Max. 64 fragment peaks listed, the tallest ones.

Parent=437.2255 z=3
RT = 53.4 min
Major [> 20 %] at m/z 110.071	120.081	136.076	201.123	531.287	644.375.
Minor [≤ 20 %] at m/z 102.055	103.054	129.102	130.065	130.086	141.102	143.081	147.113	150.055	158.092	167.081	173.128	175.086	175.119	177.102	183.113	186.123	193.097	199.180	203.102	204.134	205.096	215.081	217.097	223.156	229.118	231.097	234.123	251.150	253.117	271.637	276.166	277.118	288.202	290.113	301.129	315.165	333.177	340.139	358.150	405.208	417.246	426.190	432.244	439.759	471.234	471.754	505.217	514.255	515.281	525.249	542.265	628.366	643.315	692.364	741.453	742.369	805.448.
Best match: FGYHIIM[Oxidation]VEGK (very strong)
Elemental formula: C61H92N14O16S
Calculated mass: 1308.6536 Da
Mass error: +0.8 ppm
Bonds covered: 8 of 10
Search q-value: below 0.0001
Protein: Peptidyl-prolyl cis-trans isomerase (Dmel\CG11858, Q9VBU4)
Protein's organism: Drosophila melanogaster
Neutral mass: 1308.655 Da
Order not fixed by the main ion series: F1-G2, I6-M7
Fragment assignments: 102.055 -> Imm-E | 110.071 -> Imm-H | 120.081 -> Imm-F | 129.102 -> y1-18 | 130.086 -> y1-17 | 136.076 -> Imm-Y | 147.113 -> y1 | 177.102 -> a2 | 186.123 -> y2-18 | 204.134 -> y2 | 205.096 -> b2 | 315.165 -> y3-18 | 333.177 -> y3 | 358.150 -> internal GYH | 432.244 -> y4 | 439.759 -> y8-64^2+ | 471.234 -> internal GYHI | 471.754 -> y8^2+ | 505.217 -> b4 | 515.281 -> y5-64 | 628.366 -> y6-64 | 692.364 -> y6 | 741.453 -> y7-64 | 805.448 -> y7

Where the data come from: Sample origin: Drosophila melanogaster. Enzyme: trypsin. Data were collected with HCD fragmentation on Q Exactive.